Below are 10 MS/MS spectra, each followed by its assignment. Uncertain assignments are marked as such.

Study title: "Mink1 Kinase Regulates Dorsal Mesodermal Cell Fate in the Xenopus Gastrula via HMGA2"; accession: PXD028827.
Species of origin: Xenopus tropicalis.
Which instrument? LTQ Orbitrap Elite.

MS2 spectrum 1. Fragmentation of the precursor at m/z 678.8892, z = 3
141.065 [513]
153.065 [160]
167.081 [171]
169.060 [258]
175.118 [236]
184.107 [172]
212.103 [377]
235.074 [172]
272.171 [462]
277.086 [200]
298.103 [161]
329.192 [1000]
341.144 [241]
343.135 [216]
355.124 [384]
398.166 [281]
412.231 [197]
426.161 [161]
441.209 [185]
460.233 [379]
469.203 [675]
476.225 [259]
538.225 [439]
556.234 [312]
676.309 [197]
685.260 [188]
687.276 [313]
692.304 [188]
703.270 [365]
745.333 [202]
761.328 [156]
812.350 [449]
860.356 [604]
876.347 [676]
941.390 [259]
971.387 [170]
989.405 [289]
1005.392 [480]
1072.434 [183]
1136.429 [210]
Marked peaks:
mz,ion
175.118,y1 +R
272.171,y2 +P
329.192,y3 +G
476.225,y4 +M(ox)
692.304,y6 +SE
412.231,y4-CH4SO
761.328,y7-H3PO4
876.347,y8-H3PO4
1005.392,y9-H3PO4
1136.429,y10-H3PO4
141.065,b2-H3PO4
212.103,b3-H3PO4
341.144,b4-H3PO4
398.166,b5-H3PO4
469.203,b6-H3PO4
556.234,b7-H3PO4
703.270,b8-H3PO4
235.074,int. SM(ox)
277.086,int. EM(ox)
Peptide call: AS(ph)AEGASM(ox)MEDS(ph)SEM(ox)GPR - 0.65; AS(ph)AEGASMM(ox)EDS(ph)SEM(ox)GPR - 0.20; AS(ph)AEGASM(ox)M(ox)EDS(ph)SEMGPR - 0.15
Precursor neutral mass: 2033.646 Da

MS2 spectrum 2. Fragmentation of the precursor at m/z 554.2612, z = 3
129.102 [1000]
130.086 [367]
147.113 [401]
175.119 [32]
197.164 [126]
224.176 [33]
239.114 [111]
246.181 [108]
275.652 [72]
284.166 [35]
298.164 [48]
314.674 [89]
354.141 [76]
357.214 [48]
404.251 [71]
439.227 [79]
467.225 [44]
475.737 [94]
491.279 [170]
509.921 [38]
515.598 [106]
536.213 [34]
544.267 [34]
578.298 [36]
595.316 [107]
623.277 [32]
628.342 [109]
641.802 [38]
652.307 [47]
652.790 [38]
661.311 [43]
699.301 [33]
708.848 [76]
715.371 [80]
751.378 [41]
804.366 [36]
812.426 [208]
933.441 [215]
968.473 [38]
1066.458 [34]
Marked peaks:
mz,ion
147.113,y1 +K
246.181,y2 +V
404.251,y4 +SA
491.279,y5 +S
628.342,y6 +H
314.674,y6^2
715.371,y7 +S
812.426,y8 +P
1066.458,y10 +SS(ph)
652.790,y12^2 +TH
357.214,b3 +KID
595.316,b5 +TH
298.164,b5^2
129.102,y1-H2O
130.086,y1-NH3
968.473,y10-H3PO4
661.311,y13-H3PO4^2
224.176,b2-H2O
578.298,b5-NH3
751.378,b7-H3PO4
699.301,b13-H2O^2
708.848,b14-H3PO4^2
239.114,int. TH
354.141,int. DTH
467.225,int. IDTH
Peptide call: KIDTHSS(ph)PSHSSAVK - 0.70; KIDTHS(ph)SPSHSSAVK - 0.25
Precursor neutral mass: 1659.762 Da

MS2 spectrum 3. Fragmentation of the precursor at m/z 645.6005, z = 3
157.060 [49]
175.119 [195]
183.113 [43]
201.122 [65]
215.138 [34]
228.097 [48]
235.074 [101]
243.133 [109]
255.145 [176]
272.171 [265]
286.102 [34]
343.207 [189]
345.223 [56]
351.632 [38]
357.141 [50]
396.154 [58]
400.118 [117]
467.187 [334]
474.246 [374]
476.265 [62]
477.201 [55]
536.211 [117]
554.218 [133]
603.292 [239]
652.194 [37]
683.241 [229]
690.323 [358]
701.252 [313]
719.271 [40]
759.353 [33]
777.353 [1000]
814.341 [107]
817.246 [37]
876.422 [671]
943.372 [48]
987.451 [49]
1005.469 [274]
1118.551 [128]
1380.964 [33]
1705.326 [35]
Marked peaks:
mz,ion
175.119,y1 +R
272.171,y2 +P
343.207,y3 +A
474.246,y4 +M
603.292,y5 +E
690.323,y6 +S
777.353,y7 +S
876.422,y8 +V
1005.469,y9 +E
1118.551,y10 +I
817.246,b8
255.145,y2-NH3
759.353,y7-H2O
987.451,y9-H2O
157.060,b2-H3PO4
228.097,b3-H3PO4
357.141,b4-H3PO4
652.194,b7-H2O
719.271,b8-H3PO4
215.138,int. IE-CO
235.074,int. SM(ox)
243.133,int. IE
477.201,int. SM(ox)IE
Peptide call: SS(ph)AEGASM(ox)IEVSSEMAPR - 0.65; S(ph)SAEGASM(ox)IEVSSEMAPR - 0.30
Precursor neutral mass: 1933.780 Da

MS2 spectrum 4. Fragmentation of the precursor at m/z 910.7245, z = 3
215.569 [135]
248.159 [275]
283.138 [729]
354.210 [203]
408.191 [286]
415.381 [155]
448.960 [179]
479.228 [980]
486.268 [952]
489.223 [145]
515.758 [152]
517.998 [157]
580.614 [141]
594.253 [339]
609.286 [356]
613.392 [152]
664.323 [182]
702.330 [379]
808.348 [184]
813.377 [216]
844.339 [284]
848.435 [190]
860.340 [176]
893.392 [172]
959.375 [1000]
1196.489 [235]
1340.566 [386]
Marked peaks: -
Peptide call: unidentified
Precursor neutral mass: 2729.152 Da

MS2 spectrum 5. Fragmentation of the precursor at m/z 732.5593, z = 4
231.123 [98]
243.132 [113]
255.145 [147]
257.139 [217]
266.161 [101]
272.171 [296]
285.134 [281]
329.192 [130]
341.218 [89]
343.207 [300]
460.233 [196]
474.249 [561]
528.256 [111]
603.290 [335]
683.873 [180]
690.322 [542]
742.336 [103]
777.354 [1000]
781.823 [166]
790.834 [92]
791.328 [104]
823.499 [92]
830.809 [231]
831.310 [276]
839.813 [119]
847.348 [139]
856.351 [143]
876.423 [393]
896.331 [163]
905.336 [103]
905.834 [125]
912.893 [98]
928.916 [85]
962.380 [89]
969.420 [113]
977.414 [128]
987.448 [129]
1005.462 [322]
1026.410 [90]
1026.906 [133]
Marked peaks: -
Peptide call: not identified
Precursor neutral mass: 2926.208 Da

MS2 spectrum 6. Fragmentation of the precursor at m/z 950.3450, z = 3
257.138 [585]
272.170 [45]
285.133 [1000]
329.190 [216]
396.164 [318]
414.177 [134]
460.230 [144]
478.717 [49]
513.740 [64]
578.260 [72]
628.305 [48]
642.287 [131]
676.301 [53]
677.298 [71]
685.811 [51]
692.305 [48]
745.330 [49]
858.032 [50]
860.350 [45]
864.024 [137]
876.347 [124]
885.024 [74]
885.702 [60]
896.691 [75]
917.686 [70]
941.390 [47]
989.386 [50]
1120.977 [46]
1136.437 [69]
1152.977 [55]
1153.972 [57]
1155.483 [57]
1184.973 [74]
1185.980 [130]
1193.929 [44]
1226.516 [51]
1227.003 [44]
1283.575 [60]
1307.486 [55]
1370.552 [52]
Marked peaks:
mz,ion
272.170,y2 +PR
329.190,y3 +G
460.230,y4 +M
676.301,y6 +SE
285.133,b2 +HF
414.177,b3 +E
745.330,y7-H3PO4
860.350,y8-H3PO4
989.386,y9-H3PO4
1136.437,y10-H3PO4
1307.486,y24-H3PO4^2
396.164,b3-H2O
513.740,b10-H3PO4^2
578.260,b11-H3PO4^2
1283.575,b13-H3PO4
642.287,b13-H3PO4^2
257.138,a2
917.686,p-H3PO4^3
Peptide call: HFES(ph)TGRASAEGASM(ox)M(ox)EDS(ph)SEMGPR - 0.50; HFESTGRAS(ph)AEGASM(ox)M(ox)EDS(ph)SEMGPR - 0.30; HFEST(ph)GRASAEGASM(ox)M(ox)EDS(ph)SEMGPR - 0.10
Precursor neutral mass: 2848.013 Da

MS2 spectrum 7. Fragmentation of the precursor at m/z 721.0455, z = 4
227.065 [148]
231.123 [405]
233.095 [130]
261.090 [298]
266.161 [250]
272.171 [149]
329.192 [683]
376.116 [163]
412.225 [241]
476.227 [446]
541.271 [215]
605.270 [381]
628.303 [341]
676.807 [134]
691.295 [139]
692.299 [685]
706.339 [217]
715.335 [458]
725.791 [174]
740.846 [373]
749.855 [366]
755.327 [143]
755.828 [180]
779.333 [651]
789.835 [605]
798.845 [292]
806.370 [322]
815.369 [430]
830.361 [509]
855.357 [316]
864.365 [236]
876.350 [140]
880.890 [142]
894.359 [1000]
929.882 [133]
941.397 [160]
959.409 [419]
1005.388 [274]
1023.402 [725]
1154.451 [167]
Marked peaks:
mz,ion
272.171,y2 +PR
329.192,y3 +G
476.227,y4 +M(ox)
605.270,y5 +E
692.299,y6 +S
779.333,y7 +S
894.359,y8 +D
1023.402,y9 +E
1154.451,y10 +M
266.161,b2 +KH
691.295,b12^2
755.327,b14^2 +GA
798.845,b15^2 +S
864.365,b16^2 +M
929.882,b17^2 +M
412.225,y4-CH4SO
541.271,y5-CH4SO
628.303,y6-CH4SO
715.335,y7-CH4SO
830.361,y8-CH4SO
876.350,y8-H2O
959.409,y9-CH4SO
1005.388,y9-H2O
706.339,b14-H3PO4^2
749.855,b15-H3PO4^2
789.835,b15-H2O^2
815.369,b16-H3PO4^2
855.357,b16-H2O^2
880.890,b17-H3PO4^2
233.095,int. ME-CO
261.090,int. ME
376.116,int. MED
755.828,b14^2 M+1
Peptide call: KHFESTGRAS(ph)AEGASMMEDSSEM(ox)GPR - 0.75; KHFES(ph)TGRASAEGASMMEDSSEM(ox)GPR - 0.15; KHFEST(ph)GRASAEGASMMEDSSEM(ox)GPR - 0.05
Precursor neutral mass: 2880.153 Da

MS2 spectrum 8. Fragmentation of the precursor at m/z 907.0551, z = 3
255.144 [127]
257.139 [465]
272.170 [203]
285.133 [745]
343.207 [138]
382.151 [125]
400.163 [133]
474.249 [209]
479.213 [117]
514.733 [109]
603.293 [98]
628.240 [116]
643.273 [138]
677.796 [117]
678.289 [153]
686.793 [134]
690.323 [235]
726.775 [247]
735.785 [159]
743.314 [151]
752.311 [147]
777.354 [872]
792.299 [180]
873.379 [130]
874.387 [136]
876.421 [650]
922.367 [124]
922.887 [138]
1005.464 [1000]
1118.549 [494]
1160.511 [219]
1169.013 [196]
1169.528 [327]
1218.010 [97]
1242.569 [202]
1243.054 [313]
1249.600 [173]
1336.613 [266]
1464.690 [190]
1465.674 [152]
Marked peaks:
mz,ion
272.170,y2 +PR
343.207,y3 +A
474.249,y4 +M
603.293,y5 +E
690.323,y6 +S
777.354,y7 +S
876.421,y8 +V
1005.464,y9 +E
1118.549,y10 +I
1249.600,y11 +M
1336.613,y12 +S
1464.690,y14 +GA
1160.511,y22^2
1218.010,y23^2 +D
285.133,b2 +HF
400.163,b3 +D
628.240,b11^2
735.785,b14^2 +GAS
922.367,b17^2 +MIE
255.144,y2-NH3
1169.013,y23-H3PO4^2
1242.569,y24-H3PO4^2
382.151,b3-H2O
479.213,b9-H3PO4^2
514.733,b10-H3PO4^2
643.273,b13-H3PO4^2
686.793,b14-H3PO4^2
726.775,b14-H2O^2
752.311,b15-H3PO4^2
792.299,b15-H2O^2
873.379,b17-H3PO4^2
257.139,a2
874.387,p-H3PO4^3
1169.528,y23-H3PO4^2 M+1
1243.054,y24-H3PO4^2 M+1
1465.674,y14 M+1
Peptide call: HFDSTGRSS(ph)AEGASMIEVSSEMAPR - 0.35; HFDSTGRS(ph)SAEGASMIEVSSEMAPR - 0.35; HFDS(ph)TGRSSAEGASMIEVSSEMAPR - 0.20; HFDST(ph)GRSSAEGASMIEVSSEMAPR - 0.05
Precursor neutral mass: 2718.143 Da

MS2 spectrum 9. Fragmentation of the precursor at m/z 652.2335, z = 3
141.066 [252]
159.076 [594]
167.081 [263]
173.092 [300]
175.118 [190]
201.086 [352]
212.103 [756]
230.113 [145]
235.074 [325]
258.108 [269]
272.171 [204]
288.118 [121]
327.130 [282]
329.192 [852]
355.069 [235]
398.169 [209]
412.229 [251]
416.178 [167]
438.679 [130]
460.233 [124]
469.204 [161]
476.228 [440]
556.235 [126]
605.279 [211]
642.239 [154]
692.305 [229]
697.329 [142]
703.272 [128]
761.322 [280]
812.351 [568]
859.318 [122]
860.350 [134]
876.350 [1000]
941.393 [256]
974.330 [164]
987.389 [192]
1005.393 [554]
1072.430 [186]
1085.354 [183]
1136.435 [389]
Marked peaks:
mz,ion
175.118,y1 +R
272.171,y2 +P
329.192,y3 +G
476.228,y4 +M(ox)
692.305,y6 +SE
974.330,y8 +DS(ph)
159.076,b2 +AS
230.113,b3 +A
416.178,b5 +EG
412.229,y4-CH4SO
761.322,y7-H3PO4
876.350,y8-H3PO4
438.679,y8-H3PO4^2
1005.393,y9-H3PO4
1085.354,y9-H2O
1136.435,y10-H3PO4
642.239,y11-H3PO4^2
141.066,b2-H2O
212.103,b3-H2O
398.169,b5-H2O
469.204,b6-H2O
556.235,b7-H2O
703.272,b8-H2O
173.092,int. AE-CO
201.086,int. AE
235.074,int. SM(ox)
258.108,int. AEG
288.118,int. SAE
Peptide call: ASAEGASM(ox)MEDS(ph)SEM(ox)GPR - 0.95
Elemental formula: C70H116N21O36PS3 | Matched intensity: 77% | Bond coverage: 9 of 17 | Precursor neutral mass: 1953.679 Da | Order not shown by the fragments: A1-S2, E4-G5, A6-E10, D11-S12, S13-E14

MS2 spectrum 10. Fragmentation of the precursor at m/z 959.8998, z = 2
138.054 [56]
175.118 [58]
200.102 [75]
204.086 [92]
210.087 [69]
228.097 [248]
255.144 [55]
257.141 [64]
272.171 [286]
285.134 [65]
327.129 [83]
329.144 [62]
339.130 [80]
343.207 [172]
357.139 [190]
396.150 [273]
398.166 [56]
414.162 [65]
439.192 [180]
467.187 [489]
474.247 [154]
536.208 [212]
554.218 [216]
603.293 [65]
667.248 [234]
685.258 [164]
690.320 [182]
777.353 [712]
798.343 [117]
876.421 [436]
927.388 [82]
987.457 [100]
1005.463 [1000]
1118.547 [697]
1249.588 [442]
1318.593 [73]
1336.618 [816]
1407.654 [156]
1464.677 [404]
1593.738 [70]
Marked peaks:
mz,ion
175.118,y1 +R
272.171,y2 +P
343.207,y3 +A
474.247,y4 +M
603.293,y5 +E
690.320,y6 +S
777.353,y7 +S
876.421,y8 +V
1005.463,y9 +E
1118.547,y10 +I
1249.588,y11 +M
1336.618,y12 +S
1407.654,y13 +A
1464.677,y14 +G
255.144,y2-NH3
987.457,y9-H2O
228.097,b3-H3PO4
357.139,b4-H3PO4
414.162,b5-H3PO4
329.144,int. AEGA
Peptide call: SS(ph)AEGASMIEVSSEMAPR - 0.70; S(ph)SAEGASMIEVSSEMAPR - 0.30
Precursor neutral mass: 1917.785 Da